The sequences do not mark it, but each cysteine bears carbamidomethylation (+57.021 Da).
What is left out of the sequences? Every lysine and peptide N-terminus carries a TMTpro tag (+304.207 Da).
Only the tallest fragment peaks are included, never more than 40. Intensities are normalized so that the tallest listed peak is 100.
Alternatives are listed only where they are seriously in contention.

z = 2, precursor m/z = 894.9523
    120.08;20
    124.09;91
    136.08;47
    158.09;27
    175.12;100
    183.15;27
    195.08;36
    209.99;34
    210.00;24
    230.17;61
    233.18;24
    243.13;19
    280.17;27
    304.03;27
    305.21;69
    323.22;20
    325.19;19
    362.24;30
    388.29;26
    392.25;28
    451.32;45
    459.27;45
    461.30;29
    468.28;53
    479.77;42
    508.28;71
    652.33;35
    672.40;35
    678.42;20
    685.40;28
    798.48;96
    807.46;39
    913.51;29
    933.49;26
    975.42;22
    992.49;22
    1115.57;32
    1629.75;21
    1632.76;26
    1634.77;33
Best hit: SMEYCIIEVNAR
Est. probability: 80%
Observed mass: 1787.890 Da
Labelled peaks:
immonium Y	136.08
y1-NH3	158.09
y1	175.12
cleaved tag	305.21
b1	392.25
y4	459.27
b3	652.33
b5	975.42

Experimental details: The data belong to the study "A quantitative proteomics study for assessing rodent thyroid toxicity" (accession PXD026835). Taxonomy: Rattus norvegicus. Experimental condition: strain: Wistar (RjHan:WI), male; material: liver; fraction: 2. Peptides were produced with trypsin as the protease. The mass spectrometer used was Q Exactive HF, with HCD as the fragmentation method.